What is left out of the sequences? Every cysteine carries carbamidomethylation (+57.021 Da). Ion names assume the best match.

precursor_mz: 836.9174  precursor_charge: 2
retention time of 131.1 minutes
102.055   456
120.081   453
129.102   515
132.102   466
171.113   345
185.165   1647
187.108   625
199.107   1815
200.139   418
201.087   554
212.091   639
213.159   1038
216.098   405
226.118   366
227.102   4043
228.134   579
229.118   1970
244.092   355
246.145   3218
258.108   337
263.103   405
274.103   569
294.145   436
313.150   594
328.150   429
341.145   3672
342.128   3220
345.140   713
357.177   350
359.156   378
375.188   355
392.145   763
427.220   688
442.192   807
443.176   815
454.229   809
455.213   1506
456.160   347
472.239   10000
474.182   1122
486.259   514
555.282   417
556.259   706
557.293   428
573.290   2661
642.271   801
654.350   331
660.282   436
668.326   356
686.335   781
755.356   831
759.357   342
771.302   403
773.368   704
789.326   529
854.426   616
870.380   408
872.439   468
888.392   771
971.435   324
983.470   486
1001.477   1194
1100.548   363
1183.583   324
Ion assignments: 132.10 [y(1)]; 246.15 [y(2)]; 375.19 [y(3)]; 472.24 [y(4)]; 573.29 [y(5)]; 213.16 [b(2)]; 486.26 [b(5)]; 557.29 [b(6)]; 686.34 [b(7)]; 773.37 [b(8)]; 872.44 [b(9)]; 1001.48 [b(10)]; 1100.55 [b(11)]; 228.13 [y(2)-H2O]; 229.12 [y(2)-NH3]; 357.18 [y(3)-H2O]; 454.23 [y(4)-H2O]; 455.21 [y(4)-NH3]; 555.28 [y(5)-H2O]; 556.26 [y(5)-NH3]; 654.35 [y(6)-H2O]; 668.33 [b(7)-H2O]; 755.36 [b(8)-H2O]; 854.43 [b(9)-H2O]; 983.47 [b(10)-H2O]; 1183.58 [b(12)-H2O]; 185.17 [a(2)]; 171.11 [int. TP-CO]; 187.11 [int. VS]; 199.11 [int. TP]; 201.09 [int. EA]; 216.10 [int. EN-CO]; 227.10 [int. PE]; 244.09 [int. EN]; 258.11 [int. GEA]; 274.10 [int. SGE]; 328.15 [int. TPE]; 341.15 [int. PEN]; 345.14 [int. SGEA]; 427.22 [int. EVTP]; 442.19 [int. TPEN]; 102.06 [imm. E]
Rank 1: IVSGEAESVEVTPENL
Posterior probability: 0.99
Alternatives: nothing close
Mods: none | Elemental formula: C71H117N17O29 | Mass error: -0.0 ppm | Species: Homo sapiens | Order not fixed by the main ion series: I1-V2, S3-E5

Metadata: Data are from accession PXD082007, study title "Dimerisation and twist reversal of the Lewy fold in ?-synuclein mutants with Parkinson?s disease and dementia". This sample is of Homo sapiens origin. Sample conditions: material: brain; extract: sarkosyl-insoluble fraction; method: label-free LC-MS/MS, Q Exactive Plus. Proteins were cut into peptides with trypsin. Fragmentation used: HCD.